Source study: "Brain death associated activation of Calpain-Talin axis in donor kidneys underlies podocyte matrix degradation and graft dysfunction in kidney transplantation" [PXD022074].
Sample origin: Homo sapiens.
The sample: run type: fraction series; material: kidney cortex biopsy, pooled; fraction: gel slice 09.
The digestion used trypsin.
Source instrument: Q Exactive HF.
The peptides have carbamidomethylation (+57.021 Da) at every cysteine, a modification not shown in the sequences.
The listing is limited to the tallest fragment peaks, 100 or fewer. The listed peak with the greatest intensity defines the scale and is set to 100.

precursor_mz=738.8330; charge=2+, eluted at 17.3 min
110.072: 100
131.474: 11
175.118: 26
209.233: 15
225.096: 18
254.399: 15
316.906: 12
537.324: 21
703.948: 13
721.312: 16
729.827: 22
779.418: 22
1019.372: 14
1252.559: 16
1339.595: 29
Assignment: HSDENDGGQPHKR
Est. probability: 90%
Other possibilities: nothing close
Chemical formula: C58H89N23O23
Calculated mass: 1475.6502 Da
Precursor error: +0.9 ppm
Share of listed intensity explained: 77%
Species: Homo sapiens
Peak labels: 175.118 is y1+ | 537.324 is y4+ | 779.418 is y7+ | 1252.559 is y11+ | 1339.595 is y12+ | 225.096 is b2+ | 1019.372 is b10-H2O+ | 729.827 is prec-H2O++ | 110.072 is imm. H